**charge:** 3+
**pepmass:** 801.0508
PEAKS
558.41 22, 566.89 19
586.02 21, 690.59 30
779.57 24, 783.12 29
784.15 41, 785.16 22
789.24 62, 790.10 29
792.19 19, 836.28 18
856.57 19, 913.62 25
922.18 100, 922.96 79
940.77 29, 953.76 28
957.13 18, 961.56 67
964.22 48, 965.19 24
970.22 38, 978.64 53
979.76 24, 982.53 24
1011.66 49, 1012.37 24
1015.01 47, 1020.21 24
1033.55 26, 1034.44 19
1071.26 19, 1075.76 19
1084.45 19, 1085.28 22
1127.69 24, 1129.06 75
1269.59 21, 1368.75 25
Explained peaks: y6+ 690.59, y9+ +DNN 1033.55, y10++ +V 566.89, y17++ 970.22, b10++ 586.02, b11+ +V 1269.59, b12+ +V 1368.75, b15++ +DNN 856.57, b16++ +N 913.62, b17++ +T 964.22, b19++ +IQ 1084.45, b18-H2O++ 1011.66, y9+ 13C 1034.44
Peptide call: YSLVN[Deamidated]GWSDFVVDNNNTIQSK
How sure: 75%
Also possible: none
Neutral mass: 2400.131 Da

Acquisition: Organisms in this study: Bathymodiolus thermophilus and Bathymodiolus azoricus. The sample: material: gill tissue. The peptides result from digestion with trypsin. MS2 resolution: low (0.5 m/z tolerance).